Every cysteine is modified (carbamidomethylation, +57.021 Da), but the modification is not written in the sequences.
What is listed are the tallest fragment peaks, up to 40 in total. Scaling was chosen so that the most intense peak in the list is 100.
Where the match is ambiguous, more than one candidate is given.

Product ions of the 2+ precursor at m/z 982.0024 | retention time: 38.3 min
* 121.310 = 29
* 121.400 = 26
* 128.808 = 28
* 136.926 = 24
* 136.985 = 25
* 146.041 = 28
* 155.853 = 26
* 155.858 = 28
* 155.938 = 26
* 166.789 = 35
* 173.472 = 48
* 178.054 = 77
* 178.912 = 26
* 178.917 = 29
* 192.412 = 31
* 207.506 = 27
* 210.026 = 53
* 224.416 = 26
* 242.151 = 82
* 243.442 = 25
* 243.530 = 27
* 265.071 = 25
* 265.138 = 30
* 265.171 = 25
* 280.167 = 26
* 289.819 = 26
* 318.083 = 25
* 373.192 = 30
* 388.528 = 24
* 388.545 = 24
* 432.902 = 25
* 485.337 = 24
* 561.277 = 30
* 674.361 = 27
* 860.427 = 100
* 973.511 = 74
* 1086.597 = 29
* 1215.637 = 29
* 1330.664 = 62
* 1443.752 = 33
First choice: IQMFLDEIIGELSQGNR - almost certain, 99%
Mods: none
Formula: C85H139N23O28S
Theoretical neutral mass: 1961.9881 Da
Explained intensity: 36%
Cleavages seen: 10 of 16
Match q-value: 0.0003
Cleavage: one end was not made by the enzyme
Peak identities:
  242.151 b2
  373.192 b3
  561.277 y5
  674.361 y6
  860.427 y8
  973.511 y9
  1086.597 y10
  1215.637 y11
  1330.664 y12
  1443.752 y13

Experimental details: Sample from Candidatus Kuenenia stuttgartensis. Recorded for this sample: run type: fraction series; strain: CSTR1; material: cell extract; extract: size exclusion fraction F3 (0.5 mL); fraction: F3. Digestion of the proteins employed trypsin. Acquired on Orbitrap Fusion with HCD.